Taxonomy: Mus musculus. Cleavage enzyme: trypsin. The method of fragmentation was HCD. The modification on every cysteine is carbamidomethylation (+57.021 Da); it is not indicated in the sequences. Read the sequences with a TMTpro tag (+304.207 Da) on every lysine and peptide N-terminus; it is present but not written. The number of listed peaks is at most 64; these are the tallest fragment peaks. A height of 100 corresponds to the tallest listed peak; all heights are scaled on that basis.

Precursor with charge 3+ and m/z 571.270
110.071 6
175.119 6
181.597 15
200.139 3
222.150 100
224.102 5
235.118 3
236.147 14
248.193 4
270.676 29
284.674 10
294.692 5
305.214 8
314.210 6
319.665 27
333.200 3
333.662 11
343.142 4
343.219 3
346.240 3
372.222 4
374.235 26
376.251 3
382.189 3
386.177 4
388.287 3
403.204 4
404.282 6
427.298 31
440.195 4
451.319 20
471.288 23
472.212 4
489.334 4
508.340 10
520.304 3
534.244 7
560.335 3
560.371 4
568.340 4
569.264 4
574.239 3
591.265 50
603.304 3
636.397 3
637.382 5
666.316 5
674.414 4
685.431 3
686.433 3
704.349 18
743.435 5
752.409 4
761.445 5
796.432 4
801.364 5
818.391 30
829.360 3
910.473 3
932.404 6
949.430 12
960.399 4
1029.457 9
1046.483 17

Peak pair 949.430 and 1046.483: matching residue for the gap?
The gap amounts to 97.053; the matching residue is proline (P) at residue mass 97.053.

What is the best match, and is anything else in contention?
S(+79.97)PPPMNLGMNNR
Conf.: firm

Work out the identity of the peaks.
[(175.119, "y1"), (305.214, "whole tag"), (343.142, "internal PMN"), (386.177, "y3-NH3"), (403.204, "y3"), (440.195, "internal PPMN"), (471.288, "b2-H3PO4"), (472.212, "b1"), (534.244, "y4"), (568.340, "b3-H3PO4"), (569.264, "b2"), (574.239, "y5-NH3"), (591.265, "y5"), (666.316, "b3"), (704.349, "y6"), (796.432, "b5-H3PO4"), (801.364, "y7-NH3"), (818.391, "y7"), (910.473, "b6-H3PO4"), (932.404, "y8-NH3"), (949.430, "y8"), (1029.457, "y9-NH3"), (1046.483, "y9")]

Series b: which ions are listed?
b1, b2 and b3.